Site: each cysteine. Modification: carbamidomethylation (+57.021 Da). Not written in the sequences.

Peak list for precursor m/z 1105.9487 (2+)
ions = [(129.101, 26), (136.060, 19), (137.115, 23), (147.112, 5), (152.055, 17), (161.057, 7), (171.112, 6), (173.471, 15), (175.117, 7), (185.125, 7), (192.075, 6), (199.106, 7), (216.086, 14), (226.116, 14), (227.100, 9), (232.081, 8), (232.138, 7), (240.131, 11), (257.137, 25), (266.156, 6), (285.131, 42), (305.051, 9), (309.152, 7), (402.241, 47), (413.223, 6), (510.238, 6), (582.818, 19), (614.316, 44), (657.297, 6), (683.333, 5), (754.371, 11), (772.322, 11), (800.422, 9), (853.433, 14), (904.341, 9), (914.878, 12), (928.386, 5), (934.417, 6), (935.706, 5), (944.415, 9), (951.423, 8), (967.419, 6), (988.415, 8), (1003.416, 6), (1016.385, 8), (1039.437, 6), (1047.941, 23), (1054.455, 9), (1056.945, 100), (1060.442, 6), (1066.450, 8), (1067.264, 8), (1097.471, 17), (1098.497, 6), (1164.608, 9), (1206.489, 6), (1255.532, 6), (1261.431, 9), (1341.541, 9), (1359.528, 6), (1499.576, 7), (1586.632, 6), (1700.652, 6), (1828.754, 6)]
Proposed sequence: HFKDEDEDEDVAS[Phospho]PDGLGR
Reliability: very strong, 99%
Modifications: phosphorylation on S13 | Monoisotopic mass: 2209.8801 Da | Precursor error: +1.2 ppm | Matched intensity: 50% | Measured neutral mass: 2209.883 Da | Order not shown by the fragments: H1-F2, D4-E5, E7-D8, A12-S13, P14-D15, G16-L17
Fragment annotation:
175.117,y1
232.138,y2
402.241,y4
614.316,y6
951.423,y9
1066.450,y10
285.131,b2
413.223,b3
657.297,b5
772.322,b6
1016.385,b8
1359.528,b11
683.333,y7-98
754.371,y8-98
853.433,y9-98
1700.652,y16-98
1828.754,y17-98
914.878,y17-98(2+)
988.415,y18-98(2+)
510.238,b4-18
1499.576,b13-98
257.137,a2
1056.945,prec-98(2+)
171.112,int. VA

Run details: Sampled organism(s): Homo sapiens. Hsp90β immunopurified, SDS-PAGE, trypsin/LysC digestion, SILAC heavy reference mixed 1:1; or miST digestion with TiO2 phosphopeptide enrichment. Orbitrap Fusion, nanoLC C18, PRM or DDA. The measurements were made on Orbitrap Fusion.